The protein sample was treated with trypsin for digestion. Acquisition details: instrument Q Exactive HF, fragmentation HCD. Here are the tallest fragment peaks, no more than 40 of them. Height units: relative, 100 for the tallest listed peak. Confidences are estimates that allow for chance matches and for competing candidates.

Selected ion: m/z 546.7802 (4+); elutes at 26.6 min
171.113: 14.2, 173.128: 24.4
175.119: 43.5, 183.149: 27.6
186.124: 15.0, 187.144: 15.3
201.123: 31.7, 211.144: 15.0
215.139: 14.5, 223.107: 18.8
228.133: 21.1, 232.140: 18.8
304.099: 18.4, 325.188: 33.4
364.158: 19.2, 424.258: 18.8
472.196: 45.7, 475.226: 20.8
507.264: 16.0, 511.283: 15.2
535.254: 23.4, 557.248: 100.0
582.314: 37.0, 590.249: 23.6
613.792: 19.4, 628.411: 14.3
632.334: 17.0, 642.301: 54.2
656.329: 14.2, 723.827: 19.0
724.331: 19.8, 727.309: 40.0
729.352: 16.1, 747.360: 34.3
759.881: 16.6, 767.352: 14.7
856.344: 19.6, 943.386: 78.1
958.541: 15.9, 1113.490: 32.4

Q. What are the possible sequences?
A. {"VKPINVSYGIGISEHDNEGR": "secure"}

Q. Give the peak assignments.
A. y10^2 (557.248) | y8 (943.386) | y12^2 (642.301) | y8^2 (472.196) | y1 (175.119) | y6 (727.309) | int PIN (325.188) | y10 (1113.490) | int IS (201.123) | int IS-CO (173.128) | y5 (590.249) | int IN (228.133) | y4 (475.226) | y13^2 isotope (724.331) | y7 (856.344) | y11^2 (613.792) | y6^2 (364.158) | y13^2 (723.827) | int PINV (424.258) | y2 (232.140) | b9 (958.541) | int PINVS (511.283) | b2-NH3 (211.144) | y14^2 (767.352) | int GI (171.113)

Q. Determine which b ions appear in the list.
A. b9.

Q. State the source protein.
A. DNA repair nuclease/redox regulator APEX1 (pdam_00021370, A0A3M6UGN3, Pocillopora damicornis), residues 141 to 160 (shared; other genes: 1).

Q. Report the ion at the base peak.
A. Peak m/z 557.248 -> y10^2: the last 10 residues (GISEHDNEGR), charge 2+.